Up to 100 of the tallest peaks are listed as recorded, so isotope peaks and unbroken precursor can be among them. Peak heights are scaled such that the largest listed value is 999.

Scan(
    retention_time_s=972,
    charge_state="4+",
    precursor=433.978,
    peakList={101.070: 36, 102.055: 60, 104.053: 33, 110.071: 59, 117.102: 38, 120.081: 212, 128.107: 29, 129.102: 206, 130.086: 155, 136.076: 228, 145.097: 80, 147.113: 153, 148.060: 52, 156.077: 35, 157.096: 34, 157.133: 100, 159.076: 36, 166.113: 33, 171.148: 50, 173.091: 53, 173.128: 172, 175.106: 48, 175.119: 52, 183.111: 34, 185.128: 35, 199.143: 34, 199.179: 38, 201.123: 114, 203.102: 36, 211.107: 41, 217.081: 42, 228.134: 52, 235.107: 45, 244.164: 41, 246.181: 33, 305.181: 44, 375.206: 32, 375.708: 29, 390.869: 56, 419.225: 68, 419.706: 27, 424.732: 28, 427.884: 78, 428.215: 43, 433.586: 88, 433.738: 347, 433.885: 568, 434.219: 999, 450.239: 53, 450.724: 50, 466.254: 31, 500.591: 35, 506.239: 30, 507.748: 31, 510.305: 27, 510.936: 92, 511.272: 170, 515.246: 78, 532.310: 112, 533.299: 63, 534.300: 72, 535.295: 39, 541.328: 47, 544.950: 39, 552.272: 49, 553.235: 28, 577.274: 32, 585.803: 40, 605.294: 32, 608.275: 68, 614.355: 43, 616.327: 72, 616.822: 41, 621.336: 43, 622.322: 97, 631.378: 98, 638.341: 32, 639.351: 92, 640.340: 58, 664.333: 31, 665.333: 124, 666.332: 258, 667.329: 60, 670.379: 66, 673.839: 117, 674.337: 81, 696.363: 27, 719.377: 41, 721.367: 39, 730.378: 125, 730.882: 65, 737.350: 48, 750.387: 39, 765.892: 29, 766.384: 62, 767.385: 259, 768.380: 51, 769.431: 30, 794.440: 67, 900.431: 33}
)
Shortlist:
  TTAIDKGDHYVLNGTK (0.99)
Modifications: none; Elemental formula: C75H121N21O26; Calculated monoisotopic mass: 1731.8792 Da; Share of listed intensity explained: 27%; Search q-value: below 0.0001; Source protein: Cyclohex-1-ene-1-carbonyl-CoA dehydrogenase (Celly_2036, F0RDU7); Protein positions: 139-154; Organism: Cellulophaga lytica; Precursor neutral mass: 1731.883 Da; Order not fixed by the main ion series: G7-D8, G14-T15
Interpreted peaks: 110.071 immonium H; 129.102 y1-H2O; 130.086 y1-NH3; 136.076 immonium Y; 147.113 y1; 175.106 a2; 203.102 b2; 305.181 y3; 419.225 y4; 466.254 y8 2+; 510.936 y14 3+; 515.246 y9-NH3 2+; 532.310 y5; 552.272 y10 2+; 614.355 y6-NH3; 616.327 y11 2+; 631.378 y6; 665.333 y12-NH3 2+; 673.839 y12 2+; 674.337 y12 2+ isotope; 721.367 y13-H2O 2+; 730.378 y13 2+; 730.882 y13 2+ isotope; 765.892 y14 2+; 794.440 y7

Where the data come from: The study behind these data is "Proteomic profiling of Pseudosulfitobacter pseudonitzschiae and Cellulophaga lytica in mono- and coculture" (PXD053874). Species in the dataset: Cellulophaga lytica and Pseudosulfitobacter pseudonitzschiae. Enzyme: trypsin. Spectra were acquired by HCD fragmentation; the instrument was Orbitrap Exploris 480.